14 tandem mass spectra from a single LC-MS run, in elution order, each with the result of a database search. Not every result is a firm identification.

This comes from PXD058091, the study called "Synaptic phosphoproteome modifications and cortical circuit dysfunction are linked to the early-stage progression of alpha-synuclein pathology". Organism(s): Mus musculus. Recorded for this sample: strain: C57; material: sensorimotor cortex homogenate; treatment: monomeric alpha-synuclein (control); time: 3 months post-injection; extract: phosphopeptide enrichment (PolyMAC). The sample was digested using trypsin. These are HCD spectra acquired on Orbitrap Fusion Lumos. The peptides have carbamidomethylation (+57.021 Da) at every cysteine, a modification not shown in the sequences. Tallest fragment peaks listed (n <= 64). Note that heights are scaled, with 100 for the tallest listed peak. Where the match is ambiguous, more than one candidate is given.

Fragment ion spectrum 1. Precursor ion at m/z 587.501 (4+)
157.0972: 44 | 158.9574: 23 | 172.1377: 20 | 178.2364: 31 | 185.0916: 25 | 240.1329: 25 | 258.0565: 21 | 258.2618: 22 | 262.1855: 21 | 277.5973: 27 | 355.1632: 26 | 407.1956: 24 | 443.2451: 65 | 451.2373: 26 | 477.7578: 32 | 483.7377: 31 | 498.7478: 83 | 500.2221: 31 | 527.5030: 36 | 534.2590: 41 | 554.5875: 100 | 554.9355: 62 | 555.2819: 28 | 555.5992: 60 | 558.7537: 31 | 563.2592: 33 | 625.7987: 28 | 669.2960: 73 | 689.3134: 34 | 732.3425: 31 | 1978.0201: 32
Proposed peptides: unidentified

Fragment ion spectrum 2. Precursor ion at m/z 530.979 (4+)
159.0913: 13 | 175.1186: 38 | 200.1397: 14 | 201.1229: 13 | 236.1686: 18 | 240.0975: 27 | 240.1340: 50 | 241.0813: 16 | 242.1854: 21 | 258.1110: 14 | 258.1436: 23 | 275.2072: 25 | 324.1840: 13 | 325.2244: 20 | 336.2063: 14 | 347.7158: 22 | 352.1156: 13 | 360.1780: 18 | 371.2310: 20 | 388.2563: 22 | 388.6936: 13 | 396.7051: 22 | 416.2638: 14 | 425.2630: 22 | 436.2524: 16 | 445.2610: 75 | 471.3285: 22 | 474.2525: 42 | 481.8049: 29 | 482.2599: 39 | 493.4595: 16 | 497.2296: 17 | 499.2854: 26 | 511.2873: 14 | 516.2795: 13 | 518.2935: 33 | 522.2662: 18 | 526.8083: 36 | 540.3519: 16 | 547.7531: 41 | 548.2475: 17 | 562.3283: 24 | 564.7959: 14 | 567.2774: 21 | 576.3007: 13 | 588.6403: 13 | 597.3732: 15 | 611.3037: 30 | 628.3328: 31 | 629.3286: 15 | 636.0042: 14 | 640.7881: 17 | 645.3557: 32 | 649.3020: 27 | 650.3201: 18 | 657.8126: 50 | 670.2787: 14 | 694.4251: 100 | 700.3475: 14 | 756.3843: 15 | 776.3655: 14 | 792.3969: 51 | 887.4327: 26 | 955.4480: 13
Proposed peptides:
1. AKS[+79.9663]PSSDSWTCADASTGRR via the M+1 peak (prob. 40%)
2. AKSPSS[+79.9663]DSWTCADASTGRR via the M+1 peak (prob. 15%)
3. AKSPS[+79.9663]SDSWTCADASTGRR via the M+1 peak (prob. 10%)
4. AKSPSSDS[+79.9663]WTCADASTGRR via the M+1 peak (prob. 5%)
Identified fragments (top candidate):
- y1 +R, 175.1186
- y6^2+, 324.1840
- y9^2+ +CAD, 497.2296
- y10^2+ +T, 547.7531
- y11^2+ +W, 640.7881
- b2 +AK, 200.1397
- imm. W, 159.0913

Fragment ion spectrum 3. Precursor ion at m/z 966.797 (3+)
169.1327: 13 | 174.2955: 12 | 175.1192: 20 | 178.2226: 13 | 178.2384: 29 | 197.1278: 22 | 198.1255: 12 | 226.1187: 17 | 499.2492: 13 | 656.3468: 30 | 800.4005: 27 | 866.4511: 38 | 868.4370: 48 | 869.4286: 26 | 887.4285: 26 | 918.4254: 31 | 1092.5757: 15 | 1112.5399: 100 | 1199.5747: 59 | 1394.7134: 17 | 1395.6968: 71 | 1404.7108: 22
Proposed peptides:
1. S[+79.9663]PSQQRLSPQGQQPVSPQSGSPQQQR via the M+1 peak (prob. 40%)
2. SPSQQRLS[+79.9663]PQGQQPVSPQSGSPQQQR via the M+1 peak (prob. 35%)
3. SPS[+79.9663]QQRLSPQGQQPVSPQSGSPQQQR via the M+1 peak (prob. 10%)
Identified fragments (top candidate):
- y1 +R, 175.1192
- y5, 656.3468
- y7 +GS, 800.4005
- y8 +S, 887.4285
- y10 +PQ, 1112.5399
- y11 +S, 1199.5747
- y13 +PV, 1395.6968
- y8-H2O, 869.4286
- b8-H3PO4, 866.4511
- internal PV-CO, 169.1327
- internal PV, 197.1278
- internal PQ-CO, 198.1255
- internal PQ, 226.1187

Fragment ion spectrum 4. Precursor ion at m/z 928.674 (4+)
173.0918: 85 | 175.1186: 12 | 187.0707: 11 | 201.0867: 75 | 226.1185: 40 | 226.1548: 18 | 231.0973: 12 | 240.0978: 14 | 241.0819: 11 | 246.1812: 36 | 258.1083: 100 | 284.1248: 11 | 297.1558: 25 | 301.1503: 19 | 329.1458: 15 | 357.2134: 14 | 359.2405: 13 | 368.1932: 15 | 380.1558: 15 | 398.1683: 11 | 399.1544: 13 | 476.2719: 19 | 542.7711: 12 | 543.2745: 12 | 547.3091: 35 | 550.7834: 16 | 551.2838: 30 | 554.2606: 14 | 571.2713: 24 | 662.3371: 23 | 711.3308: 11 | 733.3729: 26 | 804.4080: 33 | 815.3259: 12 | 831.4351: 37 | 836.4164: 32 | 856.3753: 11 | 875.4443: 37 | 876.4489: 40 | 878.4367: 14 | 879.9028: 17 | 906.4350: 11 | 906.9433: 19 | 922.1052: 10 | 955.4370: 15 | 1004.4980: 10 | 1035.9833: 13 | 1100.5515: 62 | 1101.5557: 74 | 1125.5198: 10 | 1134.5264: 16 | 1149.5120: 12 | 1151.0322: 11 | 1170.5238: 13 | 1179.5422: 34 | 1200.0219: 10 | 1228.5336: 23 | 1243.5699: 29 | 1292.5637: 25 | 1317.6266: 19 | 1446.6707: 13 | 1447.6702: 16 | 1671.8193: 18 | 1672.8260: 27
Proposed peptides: unknown

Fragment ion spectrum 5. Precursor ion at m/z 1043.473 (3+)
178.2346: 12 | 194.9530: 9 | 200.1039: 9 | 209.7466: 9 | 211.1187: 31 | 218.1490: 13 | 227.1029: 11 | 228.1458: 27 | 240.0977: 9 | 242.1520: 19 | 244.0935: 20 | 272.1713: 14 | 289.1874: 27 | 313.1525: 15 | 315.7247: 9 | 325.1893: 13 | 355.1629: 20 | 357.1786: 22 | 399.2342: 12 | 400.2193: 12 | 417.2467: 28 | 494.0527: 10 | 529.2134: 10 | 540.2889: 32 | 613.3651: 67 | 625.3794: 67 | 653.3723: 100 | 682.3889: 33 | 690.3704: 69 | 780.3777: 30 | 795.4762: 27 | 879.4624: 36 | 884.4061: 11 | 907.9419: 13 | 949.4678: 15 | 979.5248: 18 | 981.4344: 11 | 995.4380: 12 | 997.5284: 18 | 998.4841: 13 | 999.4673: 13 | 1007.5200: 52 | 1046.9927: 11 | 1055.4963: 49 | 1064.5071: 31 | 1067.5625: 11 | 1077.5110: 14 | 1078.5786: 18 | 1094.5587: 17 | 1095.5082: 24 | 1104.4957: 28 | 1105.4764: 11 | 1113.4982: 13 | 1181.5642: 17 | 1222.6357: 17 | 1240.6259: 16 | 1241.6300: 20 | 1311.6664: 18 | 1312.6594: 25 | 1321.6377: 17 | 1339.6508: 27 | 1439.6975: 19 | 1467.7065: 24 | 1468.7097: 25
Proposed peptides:
1. ARPSQLPEQSSSAQQN[+0.9840]GS[+79.9663]VSDIS[+79.9663]PVQAAK (prob. 70%)
2. ARPSQLPEQSSSAQ[+0.9840]QNGS[+79.9663]VSDIS[+79.9663]PVQAAK (prob. 5%)
3. ARPSQLPEQSSSAQQNGS[+79.9663]VSDIS[+79.9663]PVQAAK via the M+1 peak (prob. 5%)
Identified fragments (top candidate):
- y2 +AK, 218.1490
- y3 +A, 289.1874
- y4 +Q, 417.2467
- y6 +PV, 613.3651
- y7 +S[+79.9663], 780.3777
- y10 +SDI, 1095.5082
- b2 +AR, 228.1458
- b5 +PSQ, 540.2889
- b6 +L, 653.3723
- b8 +PE, 879.4624
- b9 +Q, 1007.5200
- b10 +S, 1094.5587
- b13 +SSA, 1339.6508
- b14 +Q, 1467.7065
- b17^2+ +QN[+0.9840]G, 884.4061
- y4-H2O, 399.2342
- y4-NH3, 400.2193
- y7-H3PO4, 682.3889
- y8-H3PO4, 795.4762
- y10-H3PO4, 997.5284
- b2-NH3, 211.1187
- b10-NH3, 1077.5110
- b13-H2O, 1321.6377
- a6, 625.3794
- a9, 979.5248
- a13, 1311.6664
- internal AQ, 200.1039
- internal PE, 227.1029
- internal QL, 242.1520
- internal QN[+0.9840], 244.0935
- internal PSQ, 313.1525
- internal PVQ, 325.1893
- internal PEQ, 355.1629
- a13 M+1, 1312.6594
- b14 M+1, 1468.7097

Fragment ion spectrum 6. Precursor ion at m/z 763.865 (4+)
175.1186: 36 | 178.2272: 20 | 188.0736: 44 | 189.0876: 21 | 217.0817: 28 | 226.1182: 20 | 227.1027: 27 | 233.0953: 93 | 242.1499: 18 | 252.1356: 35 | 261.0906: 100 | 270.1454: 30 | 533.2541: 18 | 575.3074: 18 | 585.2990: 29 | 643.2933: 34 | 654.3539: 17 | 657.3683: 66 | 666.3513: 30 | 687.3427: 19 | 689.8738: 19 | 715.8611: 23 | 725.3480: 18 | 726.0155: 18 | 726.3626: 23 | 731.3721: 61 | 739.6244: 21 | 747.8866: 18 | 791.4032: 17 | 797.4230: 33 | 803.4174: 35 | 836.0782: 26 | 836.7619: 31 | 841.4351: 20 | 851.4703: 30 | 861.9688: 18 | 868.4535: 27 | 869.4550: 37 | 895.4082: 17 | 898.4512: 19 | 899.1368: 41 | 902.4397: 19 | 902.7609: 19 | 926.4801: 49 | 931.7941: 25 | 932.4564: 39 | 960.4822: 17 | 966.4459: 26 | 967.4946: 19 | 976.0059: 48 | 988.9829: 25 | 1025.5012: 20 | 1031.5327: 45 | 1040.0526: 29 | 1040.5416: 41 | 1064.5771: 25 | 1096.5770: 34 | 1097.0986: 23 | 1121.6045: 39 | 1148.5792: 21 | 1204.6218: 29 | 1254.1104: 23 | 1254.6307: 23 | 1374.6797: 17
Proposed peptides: unidentified

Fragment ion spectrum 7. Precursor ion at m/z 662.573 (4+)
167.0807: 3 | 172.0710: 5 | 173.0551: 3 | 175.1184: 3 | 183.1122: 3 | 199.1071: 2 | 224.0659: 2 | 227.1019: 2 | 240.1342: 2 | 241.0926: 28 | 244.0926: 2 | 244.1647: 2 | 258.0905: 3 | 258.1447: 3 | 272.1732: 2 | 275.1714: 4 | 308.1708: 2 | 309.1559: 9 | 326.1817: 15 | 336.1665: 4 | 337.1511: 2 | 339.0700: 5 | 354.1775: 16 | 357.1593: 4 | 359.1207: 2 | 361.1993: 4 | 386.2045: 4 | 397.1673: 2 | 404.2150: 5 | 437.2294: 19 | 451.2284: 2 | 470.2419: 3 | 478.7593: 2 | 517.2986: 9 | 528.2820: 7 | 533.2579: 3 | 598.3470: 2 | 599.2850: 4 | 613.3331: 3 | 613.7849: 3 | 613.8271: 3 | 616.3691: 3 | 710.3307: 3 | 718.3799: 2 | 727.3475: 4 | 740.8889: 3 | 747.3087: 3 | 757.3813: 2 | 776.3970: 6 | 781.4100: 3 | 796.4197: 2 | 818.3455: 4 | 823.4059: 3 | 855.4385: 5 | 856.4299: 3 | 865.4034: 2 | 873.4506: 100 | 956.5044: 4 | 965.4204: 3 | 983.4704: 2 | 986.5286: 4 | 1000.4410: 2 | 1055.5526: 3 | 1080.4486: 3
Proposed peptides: unidentified

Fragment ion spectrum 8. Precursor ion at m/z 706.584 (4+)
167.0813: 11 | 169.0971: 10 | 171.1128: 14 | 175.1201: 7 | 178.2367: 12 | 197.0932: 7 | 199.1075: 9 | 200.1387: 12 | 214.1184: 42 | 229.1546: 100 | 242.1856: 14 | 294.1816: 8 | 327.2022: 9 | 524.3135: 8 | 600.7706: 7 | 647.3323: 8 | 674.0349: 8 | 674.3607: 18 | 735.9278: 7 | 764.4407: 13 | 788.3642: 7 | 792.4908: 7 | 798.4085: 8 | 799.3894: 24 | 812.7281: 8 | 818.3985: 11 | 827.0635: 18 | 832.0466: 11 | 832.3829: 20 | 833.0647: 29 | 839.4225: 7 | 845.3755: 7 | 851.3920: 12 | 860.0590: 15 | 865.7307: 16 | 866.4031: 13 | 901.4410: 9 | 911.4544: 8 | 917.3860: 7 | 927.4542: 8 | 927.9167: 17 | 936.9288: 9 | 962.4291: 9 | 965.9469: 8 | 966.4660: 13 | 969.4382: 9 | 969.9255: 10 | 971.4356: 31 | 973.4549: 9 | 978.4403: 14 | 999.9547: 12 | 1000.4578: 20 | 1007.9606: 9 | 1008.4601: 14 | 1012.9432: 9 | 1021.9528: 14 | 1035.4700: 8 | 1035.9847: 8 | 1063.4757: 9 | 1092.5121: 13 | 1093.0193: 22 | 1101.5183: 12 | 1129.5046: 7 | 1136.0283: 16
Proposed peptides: no confident match

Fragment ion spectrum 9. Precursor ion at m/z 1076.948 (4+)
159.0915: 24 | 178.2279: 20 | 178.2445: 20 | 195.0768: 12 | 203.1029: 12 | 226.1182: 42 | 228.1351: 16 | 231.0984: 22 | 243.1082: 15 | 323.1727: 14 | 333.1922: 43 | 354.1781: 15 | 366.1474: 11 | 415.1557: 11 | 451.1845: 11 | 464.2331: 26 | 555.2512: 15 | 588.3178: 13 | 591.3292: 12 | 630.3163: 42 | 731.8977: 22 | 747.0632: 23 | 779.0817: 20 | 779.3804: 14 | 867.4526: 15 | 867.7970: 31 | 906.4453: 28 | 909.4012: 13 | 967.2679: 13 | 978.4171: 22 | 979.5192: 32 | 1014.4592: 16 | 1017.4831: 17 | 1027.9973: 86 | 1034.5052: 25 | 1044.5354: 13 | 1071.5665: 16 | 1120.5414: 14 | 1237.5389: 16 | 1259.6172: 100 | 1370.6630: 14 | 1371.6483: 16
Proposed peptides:
1. YGTELNQGDMKPPS[+79.9663]YDS[+79.9663]DEGNETEVQPQQNSQLMWK via the M+1 peak (prob. 15%)
2. YGTELNQGDMKPPS[+79.9663]YDSDEGNET[+79.9663]EVQPQQNSQLMWK via the M+1 peak (prob. 10%)
3. YGTELNQGDMKPPSYDS[+79.9663]DEGNET[+79.9663]EVQPQQNSQLMWK via the M+1 peak (prob. 10%)
4. YGTELNQGDMKPPS[+79.9663]Y[+79.9663]DSDEGNETEVQPQQNSQLMWK via the M+1 peak (prob. 10%)
Identified fragments (top candidate):
- y2 +WK, 333.1922
- y3 +M, 464.2331
- y7, 906.4453
- y8 +Q, 1034.5052
- y10 +PQ, 1259.6172
- y10^2+, 630.3163
- b4, 451.1845
- b9, 978.4171
- b11 +MK, 1237.5389
- y8-NH3, 1017.4831
- y11-NH3, 1370.6630
- internal QPQ, 354.1781
- internal NQGD, 415.1557
- internal PQQNS, 555.2512
- imm. W, 159.0915

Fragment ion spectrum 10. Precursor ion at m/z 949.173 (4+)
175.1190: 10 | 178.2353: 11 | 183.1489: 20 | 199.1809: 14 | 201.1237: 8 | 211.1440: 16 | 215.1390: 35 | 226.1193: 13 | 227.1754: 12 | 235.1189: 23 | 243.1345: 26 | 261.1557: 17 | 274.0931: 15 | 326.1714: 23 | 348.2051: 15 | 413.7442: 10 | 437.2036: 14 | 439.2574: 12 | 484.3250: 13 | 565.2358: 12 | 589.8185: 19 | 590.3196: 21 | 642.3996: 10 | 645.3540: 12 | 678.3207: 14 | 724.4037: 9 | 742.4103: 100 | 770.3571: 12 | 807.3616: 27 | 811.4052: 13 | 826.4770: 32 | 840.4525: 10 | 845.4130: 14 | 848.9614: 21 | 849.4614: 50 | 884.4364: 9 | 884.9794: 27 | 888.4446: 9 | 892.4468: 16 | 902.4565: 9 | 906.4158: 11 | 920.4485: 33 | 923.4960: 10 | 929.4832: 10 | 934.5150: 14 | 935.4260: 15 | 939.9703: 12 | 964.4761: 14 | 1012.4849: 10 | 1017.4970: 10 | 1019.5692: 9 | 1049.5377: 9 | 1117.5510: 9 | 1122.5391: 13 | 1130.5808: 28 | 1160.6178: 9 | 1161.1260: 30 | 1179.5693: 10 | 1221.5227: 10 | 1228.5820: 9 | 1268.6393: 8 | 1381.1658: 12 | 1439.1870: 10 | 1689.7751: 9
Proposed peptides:
1. LLEPLDLS[+79.9663]GGDEDEGEAAGGPRGDNAS[+79.9663]PSPSGTPLVR via the M+1 peak (prob. 30%)
2. LLEPLDLS[+79.9663]GGDEDEGEAAGGPRGDNASPS[+79.9663]PSGTPLVR via the M+1 peak (prob. 15%)
3. LLEPLDLSGGDEDEGEAAGGPRGDNAS[+79.9663]PS[+79.9663]PSGTPLVR via the M+1 peak (prob. 10%)
Identified fragments (top candidate):
- y1 +R, 175.1190
- y4 +PLV, 484.3250
- y6 +GT, 642.3996
- y8 +PS, 826.4770
- y8^2+, 413.7442
- b2 +LL, 227.1754
- y19-H3PO4^2+, 902.4565
- a2, 199.1809

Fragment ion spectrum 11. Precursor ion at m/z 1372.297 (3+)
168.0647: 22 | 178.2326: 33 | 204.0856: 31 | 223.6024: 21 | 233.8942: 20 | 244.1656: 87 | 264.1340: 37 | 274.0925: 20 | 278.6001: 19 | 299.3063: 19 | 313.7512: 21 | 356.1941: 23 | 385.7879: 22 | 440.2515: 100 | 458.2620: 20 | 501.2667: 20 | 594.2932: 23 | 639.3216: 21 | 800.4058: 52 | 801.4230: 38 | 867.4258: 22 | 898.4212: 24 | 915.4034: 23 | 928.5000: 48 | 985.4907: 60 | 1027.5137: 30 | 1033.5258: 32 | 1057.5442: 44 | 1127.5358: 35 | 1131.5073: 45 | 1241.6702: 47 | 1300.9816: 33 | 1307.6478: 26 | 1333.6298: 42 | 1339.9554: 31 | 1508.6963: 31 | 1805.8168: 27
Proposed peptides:
1. KLESPPPS[+79.9663]TNPFLEDETT[+79.9663]PEMEELALEKGELEQPK via the M+2 peak (prob. 35%)
2. KLES[+79.9663]PPPSTNPFLEDETT[+79.9663]PEMEELALEKGELEQPK via the M+2 peak (prob. 30%)
3. KLESPPPS[+79.9663]TNPFLEDET[+79.9663]TPEMEELALEKGELEQPK via the M+2 peak (prob. 10%)
4. KLES[+79.9663]PPPSTNPFLEDET[+79.9663]TPEMEELALEKGELEQPK via the M+2 peak (prob. 5%)
Identified fragments (top candidate):
- y2 +PK, 244.1656
- y4 +EQ, 501.2667
- y7 +GEL, 800.4058
- y8 +K, 928.5000
- y9 +E, 1057.5442
- y11 +AL, 1241.6702
- y17^2+, 985.4907
- b4, 458.2620
- b10, 1131.5073
- b4-H2O, 440.2515
- b10-H3PO4, 1033.5258
- b12-H3PO4^2+, 639.3216

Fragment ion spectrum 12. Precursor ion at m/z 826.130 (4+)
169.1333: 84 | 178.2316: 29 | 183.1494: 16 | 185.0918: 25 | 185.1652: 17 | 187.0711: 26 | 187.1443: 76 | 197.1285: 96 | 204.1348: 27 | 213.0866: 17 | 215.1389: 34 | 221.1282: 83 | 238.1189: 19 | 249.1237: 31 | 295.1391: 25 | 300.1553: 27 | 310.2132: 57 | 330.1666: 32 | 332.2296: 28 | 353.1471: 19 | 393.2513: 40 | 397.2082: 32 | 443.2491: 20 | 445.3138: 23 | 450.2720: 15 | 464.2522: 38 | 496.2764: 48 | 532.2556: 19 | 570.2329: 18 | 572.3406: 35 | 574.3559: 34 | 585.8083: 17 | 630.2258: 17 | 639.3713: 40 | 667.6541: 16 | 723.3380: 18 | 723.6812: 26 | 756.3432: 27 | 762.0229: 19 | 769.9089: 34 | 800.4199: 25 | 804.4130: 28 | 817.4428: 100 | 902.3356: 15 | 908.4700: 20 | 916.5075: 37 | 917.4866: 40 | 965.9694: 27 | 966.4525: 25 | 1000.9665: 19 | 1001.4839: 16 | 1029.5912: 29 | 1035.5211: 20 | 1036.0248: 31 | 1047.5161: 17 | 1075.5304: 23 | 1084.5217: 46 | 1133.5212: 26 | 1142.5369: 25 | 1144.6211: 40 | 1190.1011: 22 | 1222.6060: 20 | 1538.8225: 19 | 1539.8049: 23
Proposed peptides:
1. ADLPVITIDPAS[+79.9663]PQS[+79.9663]PES[+79.9663]VDLVNEELKGK (prob. 75%)
2. ADLPVIT[+79.9663]IDPASPQS[+79.9663]PES[+79.9663]VDLVNEELKGK (prob. 10%)
Identified fragments (top candidate):
- y2 +GK, 204.1348
- y3 +K, 332.2296
- y4 +L, 445.3138
- y5 +E, 574.3559
- y7 +NE, 817.4428
- y8 +V, 916.5075
- y9 +L, 1029.5912
- y10 +D, 1144.6211
- b2 +AD, 187.0711
- b3 +L, 300.1553
- b4 +P, 397.2082
- b5 +V, 496.2764
- y7-NH3, 800.4199
- y14-H3PO4^2+, 769.9089
- y17-H3PO4^2+, 965.9694
- internal LPV, 310.2132
- internal TID, 330.1666
- internal ITID, 443.2491
- internal PVITID, 639.3713

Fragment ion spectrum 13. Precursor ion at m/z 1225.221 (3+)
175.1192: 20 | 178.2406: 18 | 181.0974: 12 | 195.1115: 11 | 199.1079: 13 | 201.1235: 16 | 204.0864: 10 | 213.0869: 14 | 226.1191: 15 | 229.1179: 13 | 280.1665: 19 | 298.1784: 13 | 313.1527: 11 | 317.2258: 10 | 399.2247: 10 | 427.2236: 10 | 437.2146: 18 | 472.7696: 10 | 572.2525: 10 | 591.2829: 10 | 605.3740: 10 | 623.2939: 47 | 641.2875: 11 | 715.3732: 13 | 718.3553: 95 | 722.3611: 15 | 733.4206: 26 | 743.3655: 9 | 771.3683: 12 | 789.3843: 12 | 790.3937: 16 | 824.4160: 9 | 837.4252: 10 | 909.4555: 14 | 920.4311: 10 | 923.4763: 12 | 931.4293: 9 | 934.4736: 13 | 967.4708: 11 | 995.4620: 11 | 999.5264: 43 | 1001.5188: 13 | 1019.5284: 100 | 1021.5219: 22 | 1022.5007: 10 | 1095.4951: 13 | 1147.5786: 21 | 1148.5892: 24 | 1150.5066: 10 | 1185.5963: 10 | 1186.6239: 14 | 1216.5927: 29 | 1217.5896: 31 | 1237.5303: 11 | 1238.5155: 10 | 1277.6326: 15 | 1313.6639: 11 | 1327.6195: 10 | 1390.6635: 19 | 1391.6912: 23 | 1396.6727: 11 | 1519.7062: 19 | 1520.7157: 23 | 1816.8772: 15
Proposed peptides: none found

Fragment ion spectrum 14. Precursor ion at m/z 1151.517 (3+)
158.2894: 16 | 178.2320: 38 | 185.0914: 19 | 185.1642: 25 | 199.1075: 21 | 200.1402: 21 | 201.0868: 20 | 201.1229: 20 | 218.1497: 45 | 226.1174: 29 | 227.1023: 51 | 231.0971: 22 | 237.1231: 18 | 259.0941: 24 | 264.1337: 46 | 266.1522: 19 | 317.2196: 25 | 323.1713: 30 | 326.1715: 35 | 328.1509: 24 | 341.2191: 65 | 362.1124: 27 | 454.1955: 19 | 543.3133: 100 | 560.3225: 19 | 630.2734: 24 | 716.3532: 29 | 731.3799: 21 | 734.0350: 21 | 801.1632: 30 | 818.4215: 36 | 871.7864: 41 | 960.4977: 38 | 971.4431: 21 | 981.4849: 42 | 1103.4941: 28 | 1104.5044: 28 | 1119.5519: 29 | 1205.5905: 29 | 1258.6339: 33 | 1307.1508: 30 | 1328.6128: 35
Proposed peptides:
1. IGFPETAEEELEEIASENSDS[+79.9663]IYSSTPEVKA via the M+1 peak (prob. 40%)
2. IGFPETAEEELEEIASENS[+79.9663]DSIYSSTPEVKA via the M+1 peak (prob. 30%)
3. IGFPETAEEELEEIAS[+79.9663]ENSDSIYSSTPEVKA via the M+1 peak (prob. 15%)
Identified fragments (top candidate):
- y2 +KA, 218.1497
- y3 +V, 317.2196
- y5 +PE, 543.3133
- y7 +ST, 731.3799
- y8 +S, 818.4215
- y9 +Y, 981.4849
- b7, 716.3532
- b10 +EEE, 1103.4941
- y2-H2O, 200.1402
- y2-NH3, 201.1229
- internal PEV, 326.1715
- internal PET, 328.1509
- b10 M+1, 1104.5044